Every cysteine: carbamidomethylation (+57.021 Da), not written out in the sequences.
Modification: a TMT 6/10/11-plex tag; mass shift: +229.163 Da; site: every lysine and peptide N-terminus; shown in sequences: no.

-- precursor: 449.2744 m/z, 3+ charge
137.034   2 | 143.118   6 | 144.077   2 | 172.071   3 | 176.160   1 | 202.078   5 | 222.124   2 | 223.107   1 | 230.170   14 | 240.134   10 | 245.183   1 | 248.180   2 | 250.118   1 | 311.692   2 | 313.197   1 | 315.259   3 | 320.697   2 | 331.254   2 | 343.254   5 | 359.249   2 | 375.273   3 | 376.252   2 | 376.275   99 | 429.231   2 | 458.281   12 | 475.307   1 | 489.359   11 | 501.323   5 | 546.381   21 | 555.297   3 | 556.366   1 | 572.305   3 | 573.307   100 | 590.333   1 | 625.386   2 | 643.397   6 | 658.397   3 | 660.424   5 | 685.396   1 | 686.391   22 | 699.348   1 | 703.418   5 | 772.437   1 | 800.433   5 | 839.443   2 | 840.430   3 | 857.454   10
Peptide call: IDDLNGLK - 0.99
PTMs: only the fixed ones
Calculated monoisotopic mass: 1344.8019 Da
Intensity explained: 84%
Backbone bonds with an ion: 7 of 7
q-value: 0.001
Observed mass: 1344.801 Da
Ion assignments:
137.034   2 = ? | 143.118   6 = ? | 144.077   2 = internal NG-CO | 172.071   3 = internal NG | 176.160   1 = ? | 202.078   5 = ? | 222.124   2 = ? | 223.107   1 = ? | 230.170   14 = cleaved tag | 240.134   10 = ? | 245.183   1 = y2++ | 248.180   2 = ? | 250.118   1 = ? | 311.692   2 = ? | 313.197   1 = ? | 315.259   3 = a1 | 320.697   2 = ? | 331.254   2 = ? | 343.254   5 = b1 | 359.249   2 = y1-NH3 | 375.273   3 = ? | 376.252   2 = ? | 376.275   99 = y1 | 429.231   2 = ? | 458.281   12 = b2 | 475.307   1 = ? | 489.359   11 = y2 | 501.323   5 = ? | 546.381   21 = y3 | 555.297   3 = b3-H2O | 556.366   1 = ? | 572.305   3 = ? | 573.307   100 = b3 | 590.333   1 = ? | 625.386   2 = ? | 643.397   6 = y4-NH3 | 658.397   3 = a4 | 660.424   5 = y4 | 685.396   1 = ? | 686.391   22 = b4 | 699.348   1 = ? | 703.418   5 = ? | 772.437   1 = a5 | 800.433   5 = b5 | 839.443   2 = b6-H2O | 840.430   3 = b6-NH3 | 857.454   10 = b6

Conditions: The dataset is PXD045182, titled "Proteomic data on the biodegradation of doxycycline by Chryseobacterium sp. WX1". Sample species: Chryseobacterium sp. P567. Experimental condition: strain: WX1; material: cells; time: 24 h; medium: doxycycline degradation medium. The peptides result from digestion with trypsin. For these measurements the instrument was Orbitrap Exploris 480 and fragmentation was done by HCD.